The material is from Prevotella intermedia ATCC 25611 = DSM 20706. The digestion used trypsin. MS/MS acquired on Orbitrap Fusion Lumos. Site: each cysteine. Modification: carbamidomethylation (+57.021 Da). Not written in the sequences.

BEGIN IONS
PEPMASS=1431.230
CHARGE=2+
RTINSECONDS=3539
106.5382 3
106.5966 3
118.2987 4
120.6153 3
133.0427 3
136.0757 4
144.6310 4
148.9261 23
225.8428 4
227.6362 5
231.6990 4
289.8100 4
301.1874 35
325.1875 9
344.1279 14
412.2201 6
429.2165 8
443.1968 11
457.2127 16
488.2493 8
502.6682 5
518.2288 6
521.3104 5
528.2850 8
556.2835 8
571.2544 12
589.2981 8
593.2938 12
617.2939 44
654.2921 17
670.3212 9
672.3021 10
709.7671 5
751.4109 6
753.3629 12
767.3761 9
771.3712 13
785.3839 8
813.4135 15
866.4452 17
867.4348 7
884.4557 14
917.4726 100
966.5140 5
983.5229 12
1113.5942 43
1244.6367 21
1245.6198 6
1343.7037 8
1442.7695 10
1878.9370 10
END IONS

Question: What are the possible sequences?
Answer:
1. VPMDINTIVGTYDVVMPVPGAVYEPGK - 0.99

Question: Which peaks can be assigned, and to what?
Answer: 136.0757: immonium Y; 301.1874: y3; 325.1875: VPGA internal; 344.1279: PMD internal; 412.2201: y4-H2O; 443.1968: b4; 457.2127: PMDI internal; 488.2493: PGAVY internal; 521.3104: PVPGAV internal; 528.2850: a5; 556.2835: b5; 571.2544: PMDIN internal; 593.2938: y5; 617.2939: PGAVYE internal; 670.3212: b6; 672.3021: PMDINT internal; 753.3629: b7-H2O; 771.3712: b7; 866.4452: b8-H2O; 867.4348: b8-NH3; 884.4557: b8; 917.4726: y9; 983.5229: b9; 1113.5942: y11; 1244.6367: y12; 1343.7037: y13; 1442.7695: y14; 1878.9370: y18

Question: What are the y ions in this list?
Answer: y3, y5, y9, y11, y12, y13, y14 and y18.

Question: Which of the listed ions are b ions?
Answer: b4, b5, b6, b7, b8 and b9.

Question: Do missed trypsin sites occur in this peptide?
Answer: None present.

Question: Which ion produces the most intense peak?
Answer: m/z 917.4726, ion y9, the last 9 residues (PGAVYEPGK), charge 1+.